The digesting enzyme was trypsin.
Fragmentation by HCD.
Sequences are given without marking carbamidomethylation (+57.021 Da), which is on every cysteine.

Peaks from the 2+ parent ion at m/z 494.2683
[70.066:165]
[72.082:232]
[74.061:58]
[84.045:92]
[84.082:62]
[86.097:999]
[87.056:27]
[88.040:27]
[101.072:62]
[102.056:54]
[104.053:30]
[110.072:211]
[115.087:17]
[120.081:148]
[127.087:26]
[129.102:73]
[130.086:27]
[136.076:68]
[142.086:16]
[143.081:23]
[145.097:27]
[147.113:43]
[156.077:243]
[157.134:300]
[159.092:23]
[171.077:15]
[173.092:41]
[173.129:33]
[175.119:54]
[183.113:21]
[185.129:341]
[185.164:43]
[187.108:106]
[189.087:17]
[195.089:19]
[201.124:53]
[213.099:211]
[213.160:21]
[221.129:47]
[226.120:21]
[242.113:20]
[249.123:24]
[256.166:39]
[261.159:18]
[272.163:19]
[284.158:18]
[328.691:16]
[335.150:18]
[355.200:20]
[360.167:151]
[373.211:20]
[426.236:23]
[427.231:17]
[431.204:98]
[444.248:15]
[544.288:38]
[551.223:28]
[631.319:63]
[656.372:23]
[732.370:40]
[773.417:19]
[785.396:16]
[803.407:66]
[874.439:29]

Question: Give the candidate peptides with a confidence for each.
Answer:
1. LAATSLAFGH (99%)

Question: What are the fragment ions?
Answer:
74.061: imm T
86.097: imm L/I
110.072: imm H
115.087: int. AA-28
120.081: imm F
143.081: int. AA
145.097: int. AT-28
156.077: y1
157.134: a2
171.077: int. TS-18
173.092: int. AT
173.129: int. SL-28
183.113: int. SL-18
185.129: b2
189.087: int. TS
195.089: y2-18
201.124: int. SL
213.099: y2
256.166: b3
272.163: int. SLA
360.167: y3
373.211: int. ATSL
426.236: b5-18
431.204: y4
444.248: b5
544.288: y5
631.319: y6
732.370: y7
785.396: y8-18
803.407: y8
874.439: y9

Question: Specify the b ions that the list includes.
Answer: b2, b3 and b5.

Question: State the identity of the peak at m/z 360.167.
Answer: The peak at m/z 360.167 belongs to y3, i.e. the last 3 residues (FGH), charge 1+.

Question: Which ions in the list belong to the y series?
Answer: y1, y2, y3, y4, y5, y6, y7, y8 and y9.

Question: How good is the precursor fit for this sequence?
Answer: The calculated value is m/z 494.2665, and the resulting error is +3.6 ppm.